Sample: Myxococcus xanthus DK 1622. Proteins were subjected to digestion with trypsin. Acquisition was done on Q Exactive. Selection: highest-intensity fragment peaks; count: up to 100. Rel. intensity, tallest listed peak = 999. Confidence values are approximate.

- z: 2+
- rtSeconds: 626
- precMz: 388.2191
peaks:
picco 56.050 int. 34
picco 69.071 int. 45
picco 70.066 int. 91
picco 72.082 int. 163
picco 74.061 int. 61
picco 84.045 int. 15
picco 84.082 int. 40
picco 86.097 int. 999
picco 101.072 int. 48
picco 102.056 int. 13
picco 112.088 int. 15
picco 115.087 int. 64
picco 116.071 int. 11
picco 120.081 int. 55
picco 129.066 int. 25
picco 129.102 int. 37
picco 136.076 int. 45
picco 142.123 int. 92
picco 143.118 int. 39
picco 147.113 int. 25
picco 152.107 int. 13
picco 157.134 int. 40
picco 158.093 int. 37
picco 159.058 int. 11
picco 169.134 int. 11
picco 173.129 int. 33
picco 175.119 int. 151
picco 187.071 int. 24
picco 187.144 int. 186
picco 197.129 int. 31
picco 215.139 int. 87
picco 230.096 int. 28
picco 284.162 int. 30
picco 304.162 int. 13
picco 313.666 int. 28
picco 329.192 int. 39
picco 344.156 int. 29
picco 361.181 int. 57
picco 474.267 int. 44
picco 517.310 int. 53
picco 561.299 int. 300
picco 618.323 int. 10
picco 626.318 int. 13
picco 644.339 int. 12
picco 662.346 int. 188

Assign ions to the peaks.
175.119  y1
304.162  y2
361.181  y3
474.267  y4
561.299  y5
662.346  y6
215.139  b2
158.093  y1-NH3
344.156  y3-NH3
644.339  y6-H2O
197.129  b2-H2O
284.162  b3-H2O
187.144  a2
187.071  internal GE
74.061  T immonium
84.045  E-H2O immonium
86.097  L/I immonium
102.056  E immonium
112.088  R-NH3 immonium

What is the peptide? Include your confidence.
ITSLGER
Assignment confidence: confident
Not ruled out: none close

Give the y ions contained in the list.
y1, y2, y3, y4, y5 and y6.

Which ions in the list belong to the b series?
b2.

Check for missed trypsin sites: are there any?
Zero.